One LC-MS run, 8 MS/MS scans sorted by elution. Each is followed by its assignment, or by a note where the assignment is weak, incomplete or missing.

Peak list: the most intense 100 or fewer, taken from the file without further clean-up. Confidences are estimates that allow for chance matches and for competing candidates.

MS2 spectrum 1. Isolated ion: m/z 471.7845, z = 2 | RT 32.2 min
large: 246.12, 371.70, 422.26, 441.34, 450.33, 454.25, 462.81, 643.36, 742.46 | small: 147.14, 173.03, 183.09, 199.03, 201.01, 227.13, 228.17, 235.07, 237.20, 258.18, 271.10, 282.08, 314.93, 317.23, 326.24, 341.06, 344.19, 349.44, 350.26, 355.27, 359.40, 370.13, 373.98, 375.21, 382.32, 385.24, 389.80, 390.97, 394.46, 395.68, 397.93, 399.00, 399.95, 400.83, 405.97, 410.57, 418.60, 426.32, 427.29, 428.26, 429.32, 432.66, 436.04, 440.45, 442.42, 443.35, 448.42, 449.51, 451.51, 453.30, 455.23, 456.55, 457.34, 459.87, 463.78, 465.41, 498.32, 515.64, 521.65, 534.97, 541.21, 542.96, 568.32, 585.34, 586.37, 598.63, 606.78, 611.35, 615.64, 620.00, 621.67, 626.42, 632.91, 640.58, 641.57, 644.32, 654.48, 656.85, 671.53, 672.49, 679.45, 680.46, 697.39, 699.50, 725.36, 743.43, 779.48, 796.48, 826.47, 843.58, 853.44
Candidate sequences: no reliable match

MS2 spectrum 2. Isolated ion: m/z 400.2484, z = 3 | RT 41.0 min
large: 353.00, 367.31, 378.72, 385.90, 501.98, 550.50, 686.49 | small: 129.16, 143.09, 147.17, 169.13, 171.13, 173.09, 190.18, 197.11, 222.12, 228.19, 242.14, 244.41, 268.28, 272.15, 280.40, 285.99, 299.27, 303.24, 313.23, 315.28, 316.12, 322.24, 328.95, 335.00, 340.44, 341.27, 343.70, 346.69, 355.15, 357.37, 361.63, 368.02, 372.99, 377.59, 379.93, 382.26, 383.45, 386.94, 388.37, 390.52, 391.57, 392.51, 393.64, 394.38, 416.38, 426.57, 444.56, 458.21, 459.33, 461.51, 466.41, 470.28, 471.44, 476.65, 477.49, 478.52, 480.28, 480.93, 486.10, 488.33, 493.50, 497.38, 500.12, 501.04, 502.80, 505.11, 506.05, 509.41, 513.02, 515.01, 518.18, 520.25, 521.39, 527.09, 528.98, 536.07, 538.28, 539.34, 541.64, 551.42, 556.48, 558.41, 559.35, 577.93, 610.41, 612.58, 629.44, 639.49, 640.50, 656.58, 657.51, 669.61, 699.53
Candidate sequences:
1. VPAFK[Carbamyl]PGKALK (confidence 0.60)
2. VPAFKPGK[Carbamyl]ALK (confidence 0.15)
Peak labels (top candidate):
ion	m/z
y4	459.33
y9++	501.98
y10++	550.50
y10+++	367.31
b2	197.11
a2	169.13

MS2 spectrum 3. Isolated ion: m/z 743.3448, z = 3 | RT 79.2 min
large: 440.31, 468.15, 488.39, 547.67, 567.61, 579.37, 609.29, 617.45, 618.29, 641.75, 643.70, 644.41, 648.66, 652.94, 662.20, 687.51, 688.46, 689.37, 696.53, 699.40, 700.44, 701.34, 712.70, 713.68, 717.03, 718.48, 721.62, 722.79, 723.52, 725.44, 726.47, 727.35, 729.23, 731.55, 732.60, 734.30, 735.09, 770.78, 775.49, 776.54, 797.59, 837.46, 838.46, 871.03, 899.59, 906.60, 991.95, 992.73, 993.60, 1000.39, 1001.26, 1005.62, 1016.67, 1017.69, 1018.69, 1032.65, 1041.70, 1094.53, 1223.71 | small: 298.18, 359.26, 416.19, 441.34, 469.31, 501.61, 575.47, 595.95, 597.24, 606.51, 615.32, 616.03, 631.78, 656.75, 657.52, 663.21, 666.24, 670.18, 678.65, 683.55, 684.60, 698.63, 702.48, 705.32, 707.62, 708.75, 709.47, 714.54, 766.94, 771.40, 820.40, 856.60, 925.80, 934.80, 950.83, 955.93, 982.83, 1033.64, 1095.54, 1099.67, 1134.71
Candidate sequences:
1. DHYSYK[Carbamyl]PAETSMSAEELVK (confidence 0.80)
2. [Carbamyl]-DHYSYKPAETSMSAEELVK (confidence 0.05)
Peak labels (top candidate):
ion	m/z
y3	359.26
y4	488.39
y5	617.45
y6	688.46
y7	775.49
y8	906.60
y9	993.60
y11	1223.71
y13++	696.53
b3	416.19
b5	666.24
b6	837.46
b8	1005.62
b15++	871.03
b17++	991.95
b18++	1041.70
b6-NH3	820.40
b11-H2O++	652.94
b14-H2O++	797.59
b18-H2O++	1032.65
y6 isotope	689.37
y7 isotope	776.54
b6 isotope	838.46

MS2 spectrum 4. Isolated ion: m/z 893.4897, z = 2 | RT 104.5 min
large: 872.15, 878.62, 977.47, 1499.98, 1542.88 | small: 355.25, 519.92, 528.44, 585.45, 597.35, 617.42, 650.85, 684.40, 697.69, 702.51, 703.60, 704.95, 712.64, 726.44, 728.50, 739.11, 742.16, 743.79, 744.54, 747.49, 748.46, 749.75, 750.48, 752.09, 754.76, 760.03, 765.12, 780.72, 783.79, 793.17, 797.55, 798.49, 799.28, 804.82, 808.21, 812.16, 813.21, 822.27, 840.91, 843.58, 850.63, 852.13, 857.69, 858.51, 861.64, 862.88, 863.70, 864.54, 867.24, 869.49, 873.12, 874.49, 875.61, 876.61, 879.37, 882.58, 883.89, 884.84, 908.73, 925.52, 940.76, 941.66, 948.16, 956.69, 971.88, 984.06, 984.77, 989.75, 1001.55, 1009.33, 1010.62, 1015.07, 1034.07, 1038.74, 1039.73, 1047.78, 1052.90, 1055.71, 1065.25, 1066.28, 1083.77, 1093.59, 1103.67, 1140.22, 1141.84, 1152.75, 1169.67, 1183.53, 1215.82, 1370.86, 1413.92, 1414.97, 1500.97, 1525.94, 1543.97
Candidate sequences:
1. K[Carbamyl]RNEILQLMMIEPK (confidence 0.80)
2. [Carbamyl]-KRNEILQLMMIEPK (confidence 0.10)
Peak labels (top candidate):
ion	m/z
y5	617.42
y7	861.64
y8	989.75
y10	1215.82
b6	797.55
b7	925.52
b9	1169.67
b11	1413.92
b12	1542.88
y3-H2O	355.25
y7-H2O	843.58
b9-NH3	1152.75
b12-NH3	1525.94
b11 isotope	1414.97
b12 isotope	1543.97

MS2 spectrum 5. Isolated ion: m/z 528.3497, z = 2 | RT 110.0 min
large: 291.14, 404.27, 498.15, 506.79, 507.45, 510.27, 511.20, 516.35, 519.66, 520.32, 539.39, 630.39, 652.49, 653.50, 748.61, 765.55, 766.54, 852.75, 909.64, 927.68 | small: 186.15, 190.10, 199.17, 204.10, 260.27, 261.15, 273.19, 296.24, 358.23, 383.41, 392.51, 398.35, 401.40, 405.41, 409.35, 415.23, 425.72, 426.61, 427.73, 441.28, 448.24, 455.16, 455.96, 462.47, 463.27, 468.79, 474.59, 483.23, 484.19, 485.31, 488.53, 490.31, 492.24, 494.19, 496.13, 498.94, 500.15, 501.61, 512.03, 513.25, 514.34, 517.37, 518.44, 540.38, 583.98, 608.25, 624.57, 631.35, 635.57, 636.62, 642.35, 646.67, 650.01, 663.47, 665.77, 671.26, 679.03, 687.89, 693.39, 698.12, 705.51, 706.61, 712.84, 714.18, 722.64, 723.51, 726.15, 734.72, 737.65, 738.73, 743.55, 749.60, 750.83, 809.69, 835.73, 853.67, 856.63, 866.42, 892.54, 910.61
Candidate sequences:
1. [Carbamyl]-RILLLISGK (confidence 0.85)
Monoisotopic mass: 1054.6863 Da
Mass error: -1.3 ppm
Peak labels:
ion	m/z
y2	204.10
y3	291.14
y4	404.27
y5	517.37
y6	630.39
y7	743.55
y8	856.63
b4	539.39
b5	652.49
b6	765.55
b8	909.64
y2-H2O	186.15
y3-H2O	273.19
b2-NH3	296.24
b3-NH3	409.35
b6-NH3	748.61
b8-NH3	892.54
a3	398.35
precursor-H2O++	519.66
precursor-NH3++	520.32
y4 isotope	405.41
b4 isotope	540.38
y6 isotope	631.35
b5 isotope	653.50
b6-NH3 isotope	749.60
b6 isotope	766.54
b8 isotope	910.61

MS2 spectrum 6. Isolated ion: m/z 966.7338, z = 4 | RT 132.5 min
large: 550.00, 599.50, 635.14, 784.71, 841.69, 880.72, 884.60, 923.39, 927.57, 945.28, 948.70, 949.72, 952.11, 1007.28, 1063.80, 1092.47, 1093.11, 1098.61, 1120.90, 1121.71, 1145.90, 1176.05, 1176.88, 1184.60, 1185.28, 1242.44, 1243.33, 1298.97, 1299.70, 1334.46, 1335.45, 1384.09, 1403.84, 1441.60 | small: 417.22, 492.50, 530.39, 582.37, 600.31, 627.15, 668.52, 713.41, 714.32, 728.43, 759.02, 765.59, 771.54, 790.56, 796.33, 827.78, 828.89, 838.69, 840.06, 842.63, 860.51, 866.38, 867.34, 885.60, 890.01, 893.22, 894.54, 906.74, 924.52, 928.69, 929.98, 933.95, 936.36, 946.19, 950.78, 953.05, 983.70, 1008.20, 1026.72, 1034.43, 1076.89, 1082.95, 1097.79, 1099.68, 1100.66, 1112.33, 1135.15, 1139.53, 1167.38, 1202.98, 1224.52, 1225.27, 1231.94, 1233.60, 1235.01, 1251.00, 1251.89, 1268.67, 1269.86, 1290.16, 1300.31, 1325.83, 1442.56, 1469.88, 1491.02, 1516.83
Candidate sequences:
1. [Carbamyl]-QMKPGSVIVDVAIDQGGIVETVDHITTHDQPTYEK (confidence 0.50)
Peak labels:
ion	m/z
y17++	1007.28
y18++	1063.80
y19++	1092.47
y20++	1120.90
y21++	1184.60
y22++	1242.44
y23++	1298.97
y24++	1334.46
y24+++	890.01
y25++	1384.09
y26++	1441.60
b7	771.54
b8	884.60
b9	983.70
b10	1098.61
b10++	550.00
b11++	599.50
b12	1268.67
b12++	635.14
b16++	841.69
b8-H2O or y23+++	866.38
b8 isotope	885.60
b10 isotope	1099.68
b12 isotope	1269.86

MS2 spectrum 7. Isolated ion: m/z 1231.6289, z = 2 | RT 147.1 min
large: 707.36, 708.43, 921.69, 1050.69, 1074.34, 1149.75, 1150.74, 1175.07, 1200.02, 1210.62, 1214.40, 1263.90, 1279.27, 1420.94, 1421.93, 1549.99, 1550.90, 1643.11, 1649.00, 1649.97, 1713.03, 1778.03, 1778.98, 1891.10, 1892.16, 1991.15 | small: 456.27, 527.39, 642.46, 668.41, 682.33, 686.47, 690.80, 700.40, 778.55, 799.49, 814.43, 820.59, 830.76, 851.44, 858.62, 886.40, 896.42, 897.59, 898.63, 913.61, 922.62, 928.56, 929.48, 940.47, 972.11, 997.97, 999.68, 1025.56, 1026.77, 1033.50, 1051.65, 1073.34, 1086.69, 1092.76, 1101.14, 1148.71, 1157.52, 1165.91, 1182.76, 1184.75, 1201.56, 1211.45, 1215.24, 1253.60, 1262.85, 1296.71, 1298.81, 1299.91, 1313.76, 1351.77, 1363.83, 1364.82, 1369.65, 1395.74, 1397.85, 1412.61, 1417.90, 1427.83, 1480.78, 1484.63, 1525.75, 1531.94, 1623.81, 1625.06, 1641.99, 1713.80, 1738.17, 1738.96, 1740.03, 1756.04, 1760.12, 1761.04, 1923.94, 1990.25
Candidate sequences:
1. [Carbamyl]-AKDDVIEVEGTIVETLPNAMFK (confidence 0.60)
2. AK[Carbamyl]DDVIEVEGTIVETLPNAMFK (confidence 0.20)
Peak labels (top candidate):
ion	m/z
y6	707.36
y7	820.59
y8	921.69
y9	1050.69
y10	1149.75
y11	1262.85
y12	1363.83
y13	1420.94
y14	1549.99
y15	1649.00
y16	1778.03
y17	1891.10
y18	1990.25
y21++	1175.07
b7	814.43
b8	913.61
b12	1313.76
b15	1643.11
b16	1756.04
y14-H2O	1531.94
y16-H2O	1760.12
y16-NH3	1761.04
y21-H2O++	1165.91
b4-NH3	456.27
b6-NH3	668.41
b9-NH3	1025.56
b11-H2O	1182.76
b12-NH3	1296.71
b16-H2O	1738.17
y6 isotope	708.43
y8 isotope	922.62
y9 isotope	1051.65
y10 isotope	1150.74
y13 isotope	1421.93
y14 isotope	1550.90
y15 isotope	1649.97
y16 isotope	1778.98
y17 isotope	1892.16

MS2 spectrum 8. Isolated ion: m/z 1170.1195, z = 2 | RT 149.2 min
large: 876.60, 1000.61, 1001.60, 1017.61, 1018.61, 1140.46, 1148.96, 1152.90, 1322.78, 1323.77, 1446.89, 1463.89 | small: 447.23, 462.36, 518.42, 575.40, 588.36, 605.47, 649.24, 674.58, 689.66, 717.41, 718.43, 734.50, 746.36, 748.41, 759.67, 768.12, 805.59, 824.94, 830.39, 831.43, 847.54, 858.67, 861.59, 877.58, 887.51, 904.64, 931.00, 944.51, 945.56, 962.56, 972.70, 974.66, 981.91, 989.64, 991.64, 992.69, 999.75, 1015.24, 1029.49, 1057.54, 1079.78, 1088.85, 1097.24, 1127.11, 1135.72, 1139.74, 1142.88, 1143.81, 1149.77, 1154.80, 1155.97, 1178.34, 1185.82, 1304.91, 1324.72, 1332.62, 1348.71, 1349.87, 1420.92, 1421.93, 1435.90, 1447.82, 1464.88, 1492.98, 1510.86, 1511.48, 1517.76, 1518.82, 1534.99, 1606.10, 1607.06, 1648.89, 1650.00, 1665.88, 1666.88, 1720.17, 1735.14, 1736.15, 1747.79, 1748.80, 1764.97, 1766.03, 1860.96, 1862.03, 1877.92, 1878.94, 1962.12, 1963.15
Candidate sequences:
1. [Carbamyl]-RYIEELGLPAYDAMVLTLTK (confidence 0.80)
Peak labels:
ion	m/z
y4	462.36
y5	575.40
y6	674.58
y7	805.59
y8	876.60
y9	991.64
y10	1154.80
y12	1322.78
y13	1435.90
y14	1492.98
y15	1606.10
y16	1735.14
b4	605.47
b5	734.50
b6	847.54
b7	904.64
b8	1017.61
b10	1185.82
b11	1348.71
b12	1463.89
b14	1665.88
b15	1764.97
b16	1877.92
y8-H2O	858.67
y9-NH3	974.66
b4-NH3	588.36
b5-NH3	717.41
b6-NH3	830.39
b7-NH3	887.51
b8-H2O	999.75
b8-NH3	1000.61
b12-NH3	1446.89
b13-NH3	1517.76
b14-NH3	1648.89
b15-NH3	1747.79
b16-NH3	1860.96
b17-NH3	1962.12
a8	989.64
b6-NH3 isotope	831.43
y8 isotope	877.58
b8-NH3 isotope	1001.60
b8 isotope	1018.61
y12 isotope	1323.77
b11 isotope	1349.87
b12-NH3 isotope	1447.82
b12 isotope	1464.88
b13-NH3 isotope	1518.82
y15 isotope	1607.06
b14-NH3 isotope	1650.00
b14 isotope	1666.88
y16 isotope	1736.15
b15-NH3 isotope	1748.80
b15 isotope	1766.03
b16 isotope	1878.94
b17-NH3 isotope	1963.15

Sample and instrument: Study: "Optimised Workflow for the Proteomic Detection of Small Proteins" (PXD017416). Sample: Bacillus subtilis subsp. subtilis str. 168. Experimental condition: strain: 168 trp+; material: cells; extract: Lys-C digest; method: LTQ Orbitrap Elite, CID. The technique used to fragment the peptides was CID. Fragment tolerance: 0.5 m/z.